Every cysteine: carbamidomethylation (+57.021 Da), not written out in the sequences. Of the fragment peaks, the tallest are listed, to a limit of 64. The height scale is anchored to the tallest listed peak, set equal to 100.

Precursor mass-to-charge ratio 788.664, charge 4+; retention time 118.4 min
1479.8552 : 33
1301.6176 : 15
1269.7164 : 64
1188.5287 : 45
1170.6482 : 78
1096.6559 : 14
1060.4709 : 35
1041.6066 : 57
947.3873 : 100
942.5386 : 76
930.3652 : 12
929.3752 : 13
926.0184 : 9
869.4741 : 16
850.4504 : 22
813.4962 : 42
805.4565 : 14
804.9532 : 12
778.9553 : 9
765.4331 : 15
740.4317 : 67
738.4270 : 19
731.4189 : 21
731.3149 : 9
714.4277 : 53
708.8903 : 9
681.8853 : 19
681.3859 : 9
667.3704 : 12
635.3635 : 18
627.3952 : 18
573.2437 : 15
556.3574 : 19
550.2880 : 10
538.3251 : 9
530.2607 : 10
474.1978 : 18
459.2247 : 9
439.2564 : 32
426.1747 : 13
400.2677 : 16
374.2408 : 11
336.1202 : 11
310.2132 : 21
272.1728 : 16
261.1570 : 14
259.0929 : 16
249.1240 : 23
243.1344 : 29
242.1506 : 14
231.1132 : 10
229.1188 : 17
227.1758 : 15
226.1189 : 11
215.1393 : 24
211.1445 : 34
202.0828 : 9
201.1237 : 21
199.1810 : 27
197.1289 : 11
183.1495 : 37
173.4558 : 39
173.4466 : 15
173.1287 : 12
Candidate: NSSHFGTTDLQLIEEPIVEVEVSAGVKPR
Estimated confidence: 0.99
Alternatives: none found
Modifications: none | Bonds covered: 21 of 28 | Protein: Autotransporter beta-domain protein (HMPREF0397_0488, D5RBA3) | Protein positions: 180-208 | Precursor neutral mass: 3150.627 Da | Order not shown by the fragments: N1-S2, S3-H4, G6-T7, T8-D9, P16-I17, G25-V26, P28-R29
Interpreted peaks: int. PI-CO = 183.1495 | int. LI-CO = 199.1810 | int. DL-CO = 201.1237 | b2+ = 202.0828 | int. PI = 211.1445 | int. IE-CO = 215.1393 | int. LI = 227.1758 | int. DL = 229.1188 | int. LQ = 242.1506 | int. IE = 243.1344 | int. EE = 259.0929 | y2+ = 272.1728 | int. PIV = 310.2132 | y3+ = 400.2677 | b4+ = 426.1747 | int. EPIV = 439.2564 | b9++ = 474.1978 | int. PIVEV = 538.3251 | y5+ = 556.3574 | b5+ = 573.2437 | y6+ = 627.3952 | y12++ = 635.3635 | int. PIVEVE = 667.3704 | y7+ = 714.4277 | b7+ = 731.3149 | y14++ = 740.4317 | y15++ = 804.9532 | y15++ M+1 = 805.4565 | y8+ = 813.4962 | y16++ = 869.4741 | y17++ = 926.0184 | b9-H2O+ = 929.3752 | b9-NH3+ = 930.3652 | y9+ = 942.5386 | b9+ = 947.3873 | y10+ = 1041.6066 | b10+ = 1060.4709 | y11+ = 1170.6482 | b11+ = 1188.5287 | y12+ = 1269.7164 | b12+ = 1301.6176 | y14+ = 1479.8552

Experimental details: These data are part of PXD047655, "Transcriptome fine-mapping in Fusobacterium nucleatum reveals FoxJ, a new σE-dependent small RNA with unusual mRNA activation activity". Source organism: Fusobacterium nucleatum subsp. nucleatum ATCC 23726. Sample conditions: strain: ATCC 23726; material: cells; genome: NZ_CP028109.1. Peptides were generated by digestion with trypsin. Acquired on Orbitrap Fusion with HCD.